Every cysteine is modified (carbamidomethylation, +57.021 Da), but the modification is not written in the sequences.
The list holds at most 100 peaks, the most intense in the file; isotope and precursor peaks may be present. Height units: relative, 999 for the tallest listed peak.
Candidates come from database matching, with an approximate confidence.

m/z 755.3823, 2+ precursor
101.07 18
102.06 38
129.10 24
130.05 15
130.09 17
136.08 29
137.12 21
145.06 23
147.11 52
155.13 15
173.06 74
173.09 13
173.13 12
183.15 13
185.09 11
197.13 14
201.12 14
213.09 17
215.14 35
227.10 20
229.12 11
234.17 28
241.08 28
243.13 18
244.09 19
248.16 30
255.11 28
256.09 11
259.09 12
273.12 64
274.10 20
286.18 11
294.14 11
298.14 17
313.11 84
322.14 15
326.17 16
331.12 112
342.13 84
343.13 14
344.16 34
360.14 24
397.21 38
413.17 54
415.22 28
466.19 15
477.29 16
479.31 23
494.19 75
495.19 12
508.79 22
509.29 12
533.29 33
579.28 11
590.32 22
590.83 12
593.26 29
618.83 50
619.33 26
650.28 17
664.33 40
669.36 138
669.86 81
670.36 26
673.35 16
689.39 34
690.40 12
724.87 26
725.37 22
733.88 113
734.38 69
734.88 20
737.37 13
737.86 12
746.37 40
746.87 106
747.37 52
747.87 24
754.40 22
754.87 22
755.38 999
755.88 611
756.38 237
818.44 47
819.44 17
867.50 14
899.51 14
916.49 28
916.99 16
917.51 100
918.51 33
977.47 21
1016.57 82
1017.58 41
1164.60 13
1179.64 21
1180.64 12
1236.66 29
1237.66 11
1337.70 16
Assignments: 755.38: prec++, 755.88: prec++ iso1, 756.38: prec++ iso2, 669.36: y12++, 331.12: b3, 746.87: prec-NH3++, 917.51: y8, 313.11: b3-H2O, 1016.57: y9, 669.86: y12++ iso1, 494.19: b4, 173.06: b1, 147.11: y1, 747.37: prec-NH3++ iso1, 618.83: y11++, 818.44: y7, 1017.58: y9 iso1, 746.37: prec-H2O++, 102.06: immonium E, 689.39: y6, 533.29: y5, 918.51: y8 iso1, 248.16: y2, 1236.66: y11, 136.08: immonium Y, 593.26: b5, 670.36: y12++ iso2, 619.33: y11++ iso1, 747.87: prec-NH3++ iso2, 129.10: y1-H2O, 145.06: a1, 508.79: y9++, 590.32: y10++, 1179.64: y10, 977.47: b8, 274.10: b2, 819.44: y7 iso1, 130.09: y1-NH3, 1337.70: y12, 466.19: a4, 322.14: internal TGY, 201.12: internal VE-CO, 590.83: y10++ iso1, 690.40: y6 iso1, 509.29: y9++ iso1, 495.19: b4 iso1, 1180.64: y10 iso1, 256.09: b2-H2O, 1237.66: y11 iso1, 185.09: internal PS, 229.12: internal VE
Candidate: [Carbamyl]-ETGYVVERPSTTK [high, 99%]
Modified residues: carbamylation on the N-terminus; Explained intensity: 75%; Bond coverage: 10 of 12; Protein match: Bcl-2-associated transcription factor 1 (BCLAF1, Q9NYF8); Position in protein: 463-475; Organism: Homo sapiens; Measured neutral mass: 1508.750 Da; Order taken from the database: P9-T11

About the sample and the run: This one is from Homo sapiens. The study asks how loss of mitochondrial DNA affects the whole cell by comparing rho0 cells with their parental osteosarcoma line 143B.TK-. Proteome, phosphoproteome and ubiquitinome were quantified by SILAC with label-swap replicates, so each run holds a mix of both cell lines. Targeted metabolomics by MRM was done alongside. Peptides were produced with trypsin as the protease. Precursor fragmentation: HCD.